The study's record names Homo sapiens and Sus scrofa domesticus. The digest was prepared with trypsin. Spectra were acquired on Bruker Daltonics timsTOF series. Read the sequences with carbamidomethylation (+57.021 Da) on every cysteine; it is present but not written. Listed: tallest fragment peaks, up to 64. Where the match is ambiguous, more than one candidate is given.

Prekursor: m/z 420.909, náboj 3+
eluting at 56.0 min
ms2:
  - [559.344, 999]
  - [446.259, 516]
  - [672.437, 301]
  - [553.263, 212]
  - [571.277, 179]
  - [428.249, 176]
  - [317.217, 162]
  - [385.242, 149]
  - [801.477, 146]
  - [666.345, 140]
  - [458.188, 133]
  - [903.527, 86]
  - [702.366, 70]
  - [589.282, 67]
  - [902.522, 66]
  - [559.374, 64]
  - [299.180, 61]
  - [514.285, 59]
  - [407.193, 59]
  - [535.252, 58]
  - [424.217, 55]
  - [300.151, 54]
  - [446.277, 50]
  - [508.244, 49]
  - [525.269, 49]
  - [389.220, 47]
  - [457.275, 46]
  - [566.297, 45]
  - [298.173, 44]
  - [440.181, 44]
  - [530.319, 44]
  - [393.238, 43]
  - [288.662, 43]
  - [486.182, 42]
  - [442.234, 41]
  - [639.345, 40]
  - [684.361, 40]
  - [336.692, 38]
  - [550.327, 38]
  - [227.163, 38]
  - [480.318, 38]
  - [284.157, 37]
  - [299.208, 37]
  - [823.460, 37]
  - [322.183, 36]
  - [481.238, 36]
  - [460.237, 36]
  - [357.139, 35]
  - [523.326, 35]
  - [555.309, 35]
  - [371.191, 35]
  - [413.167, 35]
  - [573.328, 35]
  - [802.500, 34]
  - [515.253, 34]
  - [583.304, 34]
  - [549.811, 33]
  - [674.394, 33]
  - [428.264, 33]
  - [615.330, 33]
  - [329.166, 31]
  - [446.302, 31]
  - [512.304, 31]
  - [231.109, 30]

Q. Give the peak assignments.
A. 559.344 [y5] | 446.259 [y4] | 672.437 [y6] | 571.277 [b6-H2O] | 428.249 [y4-H2O] | 317.217 [y3] | 801.477 [y7] | 702.366 [b7] | 589.282 [b6] | 902.522 [y8] | 442.234 [b5-H2O] | 684.361 [b7-H2O] | 299.208 [y3-H2O] | 460.237 [b5]

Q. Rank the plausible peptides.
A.
* GSTLTELLEGLK [0.99]

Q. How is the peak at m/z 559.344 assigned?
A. The ion y5 gives the peak at m/z 559.344; it corresponds to the last 5 residues (LEGLK), charge 1+.

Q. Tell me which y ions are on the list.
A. y3, y4, y5, y6, y7 and y8.

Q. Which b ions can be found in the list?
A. b5, b6 and b7.

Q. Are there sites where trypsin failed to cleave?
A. None.